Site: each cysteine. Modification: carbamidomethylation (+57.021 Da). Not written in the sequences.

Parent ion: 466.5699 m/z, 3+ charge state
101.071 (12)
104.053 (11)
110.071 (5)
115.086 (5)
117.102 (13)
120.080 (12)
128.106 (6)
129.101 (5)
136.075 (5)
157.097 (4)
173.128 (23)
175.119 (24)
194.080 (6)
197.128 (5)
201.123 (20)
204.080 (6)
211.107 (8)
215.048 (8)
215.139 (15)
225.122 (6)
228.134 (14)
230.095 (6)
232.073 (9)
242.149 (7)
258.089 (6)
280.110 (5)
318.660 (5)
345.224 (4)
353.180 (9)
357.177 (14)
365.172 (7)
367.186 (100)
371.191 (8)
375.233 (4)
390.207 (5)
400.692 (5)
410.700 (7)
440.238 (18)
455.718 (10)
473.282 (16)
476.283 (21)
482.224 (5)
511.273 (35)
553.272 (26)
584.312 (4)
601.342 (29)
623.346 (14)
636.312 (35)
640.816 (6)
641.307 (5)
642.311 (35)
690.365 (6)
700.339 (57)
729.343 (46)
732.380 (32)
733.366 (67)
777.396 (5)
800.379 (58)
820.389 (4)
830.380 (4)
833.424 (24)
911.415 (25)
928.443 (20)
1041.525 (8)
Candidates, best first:
1. VQELQASMAQHR (99%)
Modified residues: none; Formula: C57H96N20O19S; Calculated monoisotopic mass: 1396.6881 Da; Precursor mass error: -0.2 ppm; Share of listed intensity explained: 37%; Neutral mass: 1396.688 Da
Peak identities: 101.071 Q immonium, 104.053 M immonium, 110.071 H immonium, 175.119 y_1, 211.107 b_2-NH3, 228.134 b_2, 353.180 internal QEL-H2O, 357.177 b_3, 365.172 y_6++, 371.191 internal QEL, 400.692 y_7++, 440.238 y_3, 455.718 y_8-H2O++, 511.273 y_4, 640.816 y_11-H2O++, 641.307 y_11-NH3++, 642.311 y_5, 729.343 y_6, 800.379 y_7, 911.415 y_8-NH3, 928.443 y_8, 1041.525 y_9

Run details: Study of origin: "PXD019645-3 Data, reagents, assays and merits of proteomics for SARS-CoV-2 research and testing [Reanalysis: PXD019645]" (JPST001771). The study provides deep proteomes of cell line models used in SARS-CoV-2 research (Calu-3, Caco-2, ACE2-transfected A549, Vero E6) and follows proteome changes upon SARS-CoV-2 infection of Vero E6 cells. It also builds spectral libraries for DIA and PRM assays of viral proteins. Digestion of the proteins employed trypsin. Recorded on Orbitrap Fusion Lumos.